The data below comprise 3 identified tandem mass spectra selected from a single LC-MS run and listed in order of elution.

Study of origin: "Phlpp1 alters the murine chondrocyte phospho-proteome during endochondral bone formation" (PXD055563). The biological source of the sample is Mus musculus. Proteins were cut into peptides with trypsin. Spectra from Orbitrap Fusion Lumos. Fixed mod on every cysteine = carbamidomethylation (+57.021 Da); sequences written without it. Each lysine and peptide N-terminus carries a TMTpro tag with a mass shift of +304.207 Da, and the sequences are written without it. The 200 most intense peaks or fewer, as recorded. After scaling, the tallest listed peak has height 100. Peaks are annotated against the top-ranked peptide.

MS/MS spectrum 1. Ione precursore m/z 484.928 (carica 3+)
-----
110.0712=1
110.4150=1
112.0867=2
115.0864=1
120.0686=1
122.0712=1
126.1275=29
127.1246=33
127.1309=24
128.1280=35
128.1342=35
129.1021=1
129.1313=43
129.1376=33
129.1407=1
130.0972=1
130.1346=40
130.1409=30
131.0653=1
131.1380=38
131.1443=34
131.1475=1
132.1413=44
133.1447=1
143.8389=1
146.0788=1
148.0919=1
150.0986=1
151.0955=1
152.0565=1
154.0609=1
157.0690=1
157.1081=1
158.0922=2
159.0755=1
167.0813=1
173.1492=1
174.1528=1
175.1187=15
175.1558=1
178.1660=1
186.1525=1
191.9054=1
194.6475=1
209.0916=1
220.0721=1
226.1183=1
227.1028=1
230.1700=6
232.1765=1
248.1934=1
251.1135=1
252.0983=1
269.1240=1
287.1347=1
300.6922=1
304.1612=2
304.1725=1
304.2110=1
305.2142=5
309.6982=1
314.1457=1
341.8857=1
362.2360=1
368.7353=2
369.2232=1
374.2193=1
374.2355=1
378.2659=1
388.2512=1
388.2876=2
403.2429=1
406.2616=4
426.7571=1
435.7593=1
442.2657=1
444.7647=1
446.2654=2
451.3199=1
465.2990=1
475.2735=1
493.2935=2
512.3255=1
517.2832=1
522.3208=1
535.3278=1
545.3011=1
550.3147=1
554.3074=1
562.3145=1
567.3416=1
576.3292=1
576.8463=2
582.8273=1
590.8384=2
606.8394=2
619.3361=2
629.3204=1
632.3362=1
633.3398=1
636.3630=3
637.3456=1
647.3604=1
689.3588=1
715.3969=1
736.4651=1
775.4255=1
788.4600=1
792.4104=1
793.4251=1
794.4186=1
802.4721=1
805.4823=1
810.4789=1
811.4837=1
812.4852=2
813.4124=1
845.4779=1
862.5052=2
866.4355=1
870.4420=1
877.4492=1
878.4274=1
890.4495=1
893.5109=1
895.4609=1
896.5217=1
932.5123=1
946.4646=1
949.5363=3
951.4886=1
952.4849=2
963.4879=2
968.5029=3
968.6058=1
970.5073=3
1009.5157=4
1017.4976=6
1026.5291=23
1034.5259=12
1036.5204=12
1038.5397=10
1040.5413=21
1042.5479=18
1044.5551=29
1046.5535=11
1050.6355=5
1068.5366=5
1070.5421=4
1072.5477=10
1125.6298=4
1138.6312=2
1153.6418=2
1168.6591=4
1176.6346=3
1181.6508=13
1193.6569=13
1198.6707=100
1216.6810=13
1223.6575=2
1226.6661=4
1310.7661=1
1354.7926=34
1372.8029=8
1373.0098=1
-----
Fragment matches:
- 175.1187: y1+ +R
- 304.1612: y2+ +E
- 736.4651: y3+ +K
- 368.7353: y3++
- 406.2616: b1+ +T
- 493.2935: b2+ +S
- 550.3147: b3+ +G
- 157.1081: y1-H2O+
- 158.0922: y1-NH3+
- 287.1347: y2-NH3+
- 805.4823: y4-H3PO4+
- 403.2429: y4-H3PO4++
- 862.5052: y5-H3PO4+
- 949.5363: y6-H3PO4+
- 619.3361: b4-H3PO4+
- 590.8384: b6-H3PO4++
- 378.2659: a1+
- 465.2990: a2+
- 522.3208: a3+
- 112.0867: imm. R-NH3
- 305.2142: cleaved tag
- 126.1275: reporter
- 127.1246: reporter
- 127.1309: reporter
- 128.1280: reporter
- 128.1342: reporter
- 129.1313: reporter
- 129.1376: reporter
- 129.1407: reporter
- 130.1346: reporter
- 130.1409: reporter
- 131.1380: reporter
- 131.1443: reporter
- 131.1475: reporter
- 132.1413: reporter
- 133.1447: reporter
Ranked matches:
  TSGS(+79.97)KER (90%)
Molecular formula: C45[13C]14H104N13[15N]4O22P | Share of listed intensity explained: 51%

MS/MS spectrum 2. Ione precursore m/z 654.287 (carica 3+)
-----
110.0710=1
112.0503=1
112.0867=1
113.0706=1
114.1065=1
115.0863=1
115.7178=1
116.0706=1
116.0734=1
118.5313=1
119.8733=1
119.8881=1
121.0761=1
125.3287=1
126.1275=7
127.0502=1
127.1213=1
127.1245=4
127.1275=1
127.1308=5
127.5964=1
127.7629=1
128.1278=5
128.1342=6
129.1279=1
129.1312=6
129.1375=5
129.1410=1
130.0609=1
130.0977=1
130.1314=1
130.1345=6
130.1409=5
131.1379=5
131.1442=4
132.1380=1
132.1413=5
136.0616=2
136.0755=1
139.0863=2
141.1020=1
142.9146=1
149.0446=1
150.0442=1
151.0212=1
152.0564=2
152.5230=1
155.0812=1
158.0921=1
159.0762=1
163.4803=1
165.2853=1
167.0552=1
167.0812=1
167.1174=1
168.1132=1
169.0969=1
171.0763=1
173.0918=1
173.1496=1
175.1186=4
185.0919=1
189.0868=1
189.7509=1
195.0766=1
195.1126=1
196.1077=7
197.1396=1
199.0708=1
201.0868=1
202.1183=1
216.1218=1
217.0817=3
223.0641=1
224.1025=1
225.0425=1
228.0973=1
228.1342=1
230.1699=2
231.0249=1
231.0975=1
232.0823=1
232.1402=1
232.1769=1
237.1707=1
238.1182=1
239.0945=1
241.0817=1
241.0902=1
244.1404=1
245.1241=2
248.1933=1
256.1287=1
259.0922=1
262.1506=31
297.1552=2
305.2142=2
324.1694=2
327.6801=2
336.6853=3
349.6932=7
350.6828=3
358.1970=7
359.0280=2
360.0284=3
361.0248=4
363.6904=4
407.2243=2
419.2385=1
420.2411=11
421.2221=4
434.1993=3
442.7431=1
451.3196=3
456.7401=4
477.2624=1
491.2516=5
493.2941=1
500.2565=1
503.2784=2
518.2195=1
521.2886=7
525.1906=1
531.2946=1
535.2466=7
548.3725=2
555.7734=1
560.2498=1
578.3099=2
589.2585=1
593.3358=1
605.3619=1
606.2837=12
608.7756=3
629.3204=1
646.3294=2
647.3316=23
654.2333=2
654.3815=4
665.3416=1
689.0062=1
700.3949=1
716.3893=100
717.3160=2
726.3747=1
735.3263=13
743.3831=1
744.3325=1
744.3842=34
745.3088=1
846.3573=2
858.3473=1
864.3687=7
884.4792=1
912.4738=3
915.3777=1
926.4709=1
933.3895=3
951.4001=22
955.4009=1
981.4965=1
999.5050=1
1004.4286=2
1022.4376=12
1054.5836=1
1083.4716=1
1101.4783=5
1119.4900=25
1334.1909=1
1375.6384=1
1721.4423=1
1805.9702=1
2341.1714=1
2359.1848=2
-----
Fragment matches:
- 175.1186: y1+ +R
- 262.1506: y2+ +S
- 434.1993: y4+ +GD
- 535.2466: y5+ +T
- 606.2837: y6+ +A
- 735.3263: y7+ +E
- 864.3687: y8+ +E
- 951.4001: y9+ +S
- 1022.4376: y10+ +A
- 1119.4900: y11+ +P
- 560.2498: y11++
- 608.7756: y12++ +P
- 420.2411: b1+ +D
- 521.2886: b2+ +T
- 578.3099: b3+ +G
- 745.3088: b4+ +S(+79.97)
- 158.0921: y1-NH3+
- 244.1404: y2-H2O+
- 245.1241: y2-NH3+
- 518.2195: y5-NH3+
- 589.2585: y6-NH3+
- 717.3160: y7-H2O+
- 846.3573: y8-H2O+
- 933.3895: y9-H2O+
- 1004.4286: y10-H2O+
- 1101.4783: y11-H2O+
- 503.2784: b2-H2O+
- 647.3316: b4-H3PO4+
- 744.3842: b5-H3PO4+
- 912.4738: b7-H3PO4+
- 999.5050: b8-H3PO4+
- 493.2941: a2+
- 141.1020: PA-CO internal
- 155.0812: AT-H2O internal
- 159.0762: TG internal
- 167.1174: PP-CO internal
- 169.0969: PA internal
- 173.0918: AT internal
- 189.0868: SE-CO internal
- 195.1126: PP internal
- 199.0708: SE-H2O internal
- 201.0868: EA internal
- 217.0817: SE internal
- 231.0975: EE-CO internal
- 238.1182: PAS-H2O internal
- 241.0817: EE-H2O internal
- 256.1287: PAS internal
- 259.0922: EE internal
- 112.0867: imm. R-NH3
- 305.2142: cleaved tag
- 126.1275: reporter
- 127.1213: reporter
- 127.1245: reporter
- 127.1275: reporter
- 127.1308: reporter
- 128.1278: reporter
- 128.1342: reporter
- 129.1279: reporter
- 129.1312: reporter
- 129.1375: reporter
- 129.1410: reporter
- 130.1314: reporter
- 130.1345: reporter
- 130.1409: reporter
- 131.1379: reporter
- 131.1442: reporter
- 132.1380: reporter
- 132.1413: reporter
Ranked matches:
  DTGS(+79.97)PPASEEATGDSR (99%)
Molecular formula: C69[13C]7H123N20[15N]2O36P | Share of listed intensity explained: 59%

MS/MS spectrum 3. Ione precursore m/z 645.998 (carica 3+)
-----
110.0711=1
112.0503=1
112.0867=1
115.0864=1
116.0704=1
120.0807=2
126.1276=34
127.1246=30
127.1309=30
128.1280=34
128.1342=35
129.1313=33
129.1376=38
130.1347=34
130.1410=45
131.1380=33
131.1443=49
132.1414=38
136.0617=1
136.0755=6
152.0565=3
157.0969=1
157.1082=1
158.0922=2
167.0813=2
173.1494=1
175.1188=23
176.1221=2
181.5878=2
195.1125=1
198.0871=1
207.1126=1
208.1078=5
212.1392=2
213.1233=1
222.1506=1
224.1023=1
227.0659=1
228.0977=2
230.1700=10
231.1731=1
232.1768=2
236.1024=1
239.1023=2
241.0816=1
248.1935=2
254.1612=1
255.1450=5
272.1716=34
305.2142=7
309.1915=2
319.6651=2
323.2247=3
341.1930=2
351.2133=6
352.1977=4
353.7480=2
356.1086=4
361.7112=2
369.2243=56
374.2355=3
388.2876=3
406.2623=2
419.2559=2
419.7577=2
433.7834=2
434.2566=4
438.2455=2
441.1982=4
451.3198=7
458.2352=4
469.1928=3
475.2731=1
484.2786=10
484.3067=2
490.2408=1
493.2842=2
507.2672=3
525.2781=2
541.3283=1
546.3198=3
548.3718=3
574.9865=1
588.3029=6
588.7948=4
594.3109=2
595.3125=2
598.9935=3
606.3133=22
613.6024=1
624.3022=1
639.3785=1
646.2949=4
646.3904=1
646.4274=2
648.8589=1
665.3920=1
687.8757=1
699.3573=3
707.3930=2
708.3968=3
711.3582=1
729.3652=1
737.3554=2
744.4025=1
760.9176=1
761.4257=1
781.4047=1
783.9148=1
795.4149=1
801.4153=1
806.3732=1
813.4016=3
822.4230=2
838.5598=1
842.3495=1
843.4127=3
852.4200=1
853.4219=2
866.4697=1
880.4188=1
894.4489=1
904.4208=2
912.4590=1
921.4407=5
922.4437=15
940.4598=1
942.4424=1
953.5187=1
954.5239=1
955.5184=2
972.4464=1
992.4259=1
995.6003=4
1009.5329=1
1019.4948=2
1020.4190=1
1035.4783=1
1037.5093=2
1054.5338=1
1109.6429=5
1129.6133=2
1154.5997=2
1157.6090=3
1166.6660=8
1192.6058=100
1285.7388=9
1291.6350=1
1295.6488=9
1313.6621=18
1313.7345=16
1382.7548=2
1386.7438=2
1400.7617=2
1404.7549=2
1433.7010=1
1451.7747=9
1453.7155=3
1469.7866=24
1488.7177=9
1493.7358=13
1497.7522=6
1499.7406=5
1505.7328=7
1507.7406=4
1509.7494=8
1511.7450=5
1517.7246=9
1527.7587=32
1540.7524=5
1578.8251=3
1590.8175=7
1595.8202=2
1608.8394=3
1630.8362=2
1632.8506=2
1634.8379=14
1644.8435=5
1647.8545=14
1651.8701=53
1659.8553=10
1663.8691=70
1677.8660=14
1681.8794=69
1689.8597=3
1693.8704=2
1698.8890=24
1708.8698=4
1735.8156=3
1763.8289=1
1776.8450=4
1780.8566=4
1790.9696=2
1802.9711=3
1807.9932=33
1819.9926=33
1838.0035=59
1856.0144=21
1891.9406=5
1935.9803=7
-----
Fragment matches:
- 175.1188: y1+ +R
- 272.1716: y2+ +P
- 369.2243: y3+ +P
- 434.2566: b1+ +E
- 433.7834: b2++ +K
- 995.6003: b3+ +E
- 1109.6429: b4+ +N
- 1166.6660: b5+ +G
- 1313.7345: b6+ +F
- 1400.7617: b7+ +S
- 157.1082: y1-H2O+
- 158.0922: y1-NH3+
- 254.1612: y2-H2O+
- 255.1450: y2-NH3+
- 351.2133: y3-H2O+
- 352.1977: y3-NH3+
- 438.2455: y4-H3PO4+
- 525.2781: y5-H3PO4+
- 729.3652: y7-H3PO4+
- 843.4127: y8-H3PO4+
- 972.4464: y9-H3PO4+
- 1404.7549: y10-H3PO4+
- 546.3198: b4-H2O++
- 648.8589: b6-NH3++
- 1382.7548: b7-H2O+
- 1469.7866: b8-H3PO4+
- 406.2623: a1+
- 838.5598: a2+
- 1285.7388: a6+
- 1935.9803: parent+
- 112.0867: imm. R-NH3
- 120.0807: imm. F
- 305.2142: cleaved tag
- 126.1276: reporter
- 127.1246: reporter
- 127.1309: reporter
- 128.1280: reporter
- 128.1342: reporter
- 129.1313: reporter
- 129.1376: reporter
- 130.1347: reporter
- 130.1410: reporter
- 131.1380: reporter
- 131.1443: reporter
- 132.1414: reporter
- 176.1221: y1+ isotope
Ranked matches:
  EKENGFSS(+79.97)PPR (98%)
Molecular formula: C69[13C]14H133N18[15N]4O28P | Share of listed intensity explained: 41%